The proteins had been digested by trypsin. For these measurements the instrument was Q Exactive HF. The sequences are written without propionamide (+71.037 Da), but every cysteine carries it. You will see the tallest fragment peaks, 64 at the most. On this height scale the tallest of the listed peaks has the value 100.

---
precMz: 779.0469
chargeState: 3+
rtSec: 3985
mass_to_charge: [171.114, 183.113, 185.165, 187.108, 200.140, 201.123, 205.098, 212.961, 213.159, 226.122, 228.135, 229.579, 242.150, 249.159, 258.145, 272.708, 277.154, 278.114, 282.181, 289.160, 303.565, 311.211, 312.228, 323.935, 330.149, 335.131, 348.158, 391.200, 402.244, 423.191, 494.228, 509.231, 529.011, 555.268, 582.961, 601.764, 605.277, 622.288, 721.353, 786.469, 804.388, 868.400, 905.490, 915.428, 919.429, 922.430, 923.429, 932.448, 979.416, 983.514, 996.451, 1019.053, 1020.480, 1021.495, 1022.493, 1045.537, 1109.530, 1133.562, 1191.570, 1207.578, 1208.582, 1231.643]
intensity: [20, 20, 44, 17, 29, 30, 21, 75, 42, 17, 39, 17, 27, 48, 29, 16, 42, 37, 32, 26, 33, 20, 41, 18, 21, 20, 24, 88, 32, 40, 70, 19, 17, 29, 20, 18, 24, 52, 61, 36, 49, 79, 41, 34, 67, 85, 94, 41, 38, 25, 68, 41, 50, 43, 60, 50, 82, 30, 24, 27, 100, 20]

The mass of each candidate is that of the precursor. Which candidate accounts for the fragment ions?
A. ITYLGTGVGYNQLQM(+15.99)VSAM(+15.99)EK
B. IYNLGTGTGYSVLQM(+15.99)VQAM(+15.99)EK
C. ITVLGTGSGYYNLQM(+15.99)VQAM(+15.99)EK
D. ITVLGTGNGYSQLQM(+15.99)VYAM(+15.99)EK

B fits best. Counting the matched b and y ions gives 2 for A, 11 for B, 8 for C and 2 for D.

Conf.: very strong, 99%
Assigned peaks: 423.191 [y3 +M(+15.99)EK], 494.228 [y4 +A], 622.288 [y5 +Q], 721.353 [y6 +V], 868.400 [y7 +M(+15.99)], 996.451 [y8 +Q], 1109.530 [y9 +L], 555.268 [y9 2+], 1208.582 [y10 +V], 277.154 [b2 +IY], 391.200 [b3 +N], 258.145 [y2-H2O], 804.388 [y7-CH4SO], 932.448 [y8-CH4SO], 979.416 [y8-NH3], 1045.537 [y9-CH4SO], 1191.570 [y10-NH3], 1231.643 [y11-CH4SO], 1021.495 [y19-NH3 2+], 1022.493 [b10-H2O], 249.159 [a2]